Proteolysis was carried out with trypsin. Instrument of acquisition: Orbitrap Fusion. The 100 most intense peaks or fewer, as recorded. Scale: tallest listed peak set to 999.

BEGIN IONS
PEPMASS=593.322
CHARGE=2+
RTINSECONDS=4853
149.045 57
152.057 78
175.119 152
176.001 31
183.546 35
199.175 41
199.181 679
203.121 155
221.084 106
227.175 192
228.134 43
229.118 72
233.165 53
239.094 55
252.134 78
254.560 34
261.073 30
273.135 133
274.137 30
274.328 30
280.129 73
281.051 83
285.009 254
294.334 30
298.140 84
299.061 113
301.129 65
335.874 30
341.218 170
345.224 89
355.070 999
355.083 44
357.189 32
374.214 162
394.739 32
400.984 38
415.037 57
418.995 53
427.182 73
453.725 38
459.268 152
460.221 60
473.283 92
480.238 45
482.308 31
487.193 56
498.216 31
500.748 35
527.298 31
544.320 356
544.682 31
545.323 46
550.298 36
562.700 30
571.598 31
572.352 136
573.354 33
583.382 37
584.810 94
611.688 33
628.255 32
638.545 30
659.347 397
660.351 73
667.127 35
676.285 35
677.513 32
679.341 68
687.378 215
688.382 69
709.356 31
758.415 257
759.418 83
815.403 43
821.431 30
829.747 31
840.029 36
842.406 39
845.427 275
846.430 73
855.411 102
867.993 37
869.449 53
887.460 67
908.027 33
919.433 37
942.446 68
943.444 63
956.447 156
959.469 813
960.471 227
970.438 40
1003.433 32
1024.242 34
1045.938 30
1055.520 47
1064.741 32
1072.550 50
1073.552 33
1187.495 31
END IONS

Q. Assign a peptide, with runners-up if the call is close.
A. LINWDAVAQR, probability 99%

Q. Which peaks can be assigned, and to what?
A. 175.119 -> y1; 199.181 -> a2; 227.175 -> b2; 341.218 -> b3; 357.189 -> y3-NH3; 374.214 -> y3; 473.283 -> y4; 480.238 -> y8²⁺; 487.193 -> int NWDA; 527.298 -> b4; 544.320 -> y5; 545.323 -> y5 iso1; 584.810 -> precursor-NH3²⁺; 659.347 -> y6; 660.351 -> y6 iso1; 845.427 -> y7; 846.430 -> y7 iso1; 942.446 -> y8-NH3; 943.444 -> y8-NH3 iso1; 959.469 -> y8; 960.471 -> y8 iso1; 1055.520 -> y9-NH3; 1072.550 -> y9; 1073.552 -> y9 iso1

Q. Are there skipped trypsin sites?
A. No, none.

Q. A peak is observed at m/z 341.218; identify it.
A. m/z 341.218 is b3: the first 3 residues (LIN), charge 1+.

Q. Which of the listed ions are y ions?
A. y1, y3, y4, y5, y6, y7, y8 and y9.

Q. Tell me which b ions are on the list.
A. b2, b3 and b4.